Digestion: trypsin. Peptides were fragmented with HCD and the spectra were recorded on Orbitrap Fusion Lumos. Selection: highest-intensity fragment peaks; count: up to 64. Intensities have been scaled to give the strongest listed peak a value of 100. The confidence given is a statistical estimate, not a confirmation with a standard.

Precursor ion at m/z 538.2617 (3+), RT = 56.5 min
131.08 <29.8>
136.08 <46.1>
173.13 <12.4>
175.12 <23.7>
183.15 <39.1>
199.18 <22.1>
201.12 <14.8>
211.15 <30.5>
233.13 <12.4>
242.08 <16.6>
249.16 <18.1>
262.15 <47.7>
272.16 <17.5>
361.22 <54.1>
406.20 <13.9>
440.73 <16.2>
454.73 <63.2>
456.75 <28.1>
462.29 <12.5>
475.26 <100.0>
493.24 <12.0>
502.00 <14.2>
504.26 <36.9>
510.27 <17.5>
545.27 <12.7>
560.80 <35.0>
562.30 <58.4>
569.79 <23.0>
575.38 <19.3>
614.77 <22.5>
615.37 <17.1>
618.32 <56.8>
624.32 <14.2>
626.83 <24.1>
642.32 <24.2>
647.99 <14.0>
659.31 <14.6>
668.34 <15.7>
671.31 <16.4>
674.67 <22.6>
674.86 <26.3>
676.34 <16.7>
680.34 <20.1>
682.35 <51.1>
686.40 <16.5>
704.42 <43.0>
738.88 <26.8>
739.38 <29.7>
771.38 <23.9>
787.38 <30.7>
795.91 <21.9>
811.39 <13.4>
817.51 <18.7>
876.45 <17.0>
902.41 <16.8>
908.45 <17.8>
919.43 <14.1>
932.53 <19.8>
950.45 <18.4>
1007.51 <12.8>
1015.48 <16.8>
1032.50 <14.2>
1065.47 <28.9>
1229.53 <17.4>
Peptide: SAILYDYYNPEHK
Posterior probability: 95%
Next best: none
Modified residues: none
Calculated monoisotopic mass: 1611.7569 Da
Precursor mass error: +3.9 ppm
Bond coverage: 7 of 12
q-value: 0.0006
Termini: one end was not made by the enzyme
Ions assigned: 510.27 = y4, 624.32 = y5, 787.38 = y6, 950.45 = y7, 1065.47 = y8, 614.77 = y9 2+, 671.31 = y10 2+, 272.16 = b3, 493.24 = y4-NH3, 131.08 = a2, 136.08 = Y immonium